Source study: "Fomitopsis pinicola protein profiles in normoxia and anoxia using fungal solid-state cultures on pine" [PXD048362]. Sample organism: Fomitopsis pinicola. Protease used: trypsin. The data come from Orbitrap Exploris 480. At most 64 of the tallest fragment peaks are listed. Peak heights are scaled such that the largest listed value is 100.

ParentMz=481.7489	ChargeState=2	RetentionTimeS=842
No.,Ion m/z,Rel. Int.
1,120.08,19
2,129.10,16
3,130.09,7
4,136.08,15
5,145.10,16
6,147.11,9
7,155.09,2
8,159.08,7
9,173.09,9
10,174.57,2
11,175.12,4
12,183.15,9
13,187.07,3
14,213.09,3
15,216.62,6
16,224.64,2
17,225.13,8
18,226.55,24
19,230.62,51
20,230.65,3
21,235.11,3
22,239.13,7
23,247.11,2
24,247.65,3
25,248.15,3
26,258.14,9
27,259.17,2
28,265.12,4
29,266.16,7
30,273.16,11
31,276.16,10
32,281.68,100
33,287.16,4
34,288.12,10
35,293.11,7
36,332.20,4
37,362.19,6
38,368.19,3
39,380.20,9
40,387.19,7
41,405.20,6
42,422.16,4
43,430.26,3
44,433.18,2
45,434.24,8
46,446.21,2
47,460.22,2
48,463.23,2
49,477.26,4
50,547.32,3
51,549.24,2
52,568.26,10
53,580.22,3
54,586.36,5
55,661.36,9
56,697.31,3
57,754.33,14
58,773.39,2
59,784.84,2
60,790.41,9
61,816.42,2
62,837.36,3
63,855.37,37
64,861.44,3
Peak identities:
ion	m/z
y1 +R	175.12
y4 +ATS	434.24
y5 +L	547.32
y6 +N	661.36
y7 +E	790.41
y8 +A	861.44
b2 +TA	173.09
y7-17	773.39
y7-17(2+)	387.19
a2	145.10
Match: TAENLATSR
Match confidence: probable
Modified residues: none
Theoretical neutral mass: 961.4829 Da
Observed mass: 961.483 Da
Stretches of unproven order: A6-S8
Probably mixed in: HKNPITGEYEEK, 3+, precursor 482.24. Ions: y1 147.11, b2 266.16, y2 276.16, b3 380.20, y3 405.20, y4 568.26, y6 754.33, y7 855.37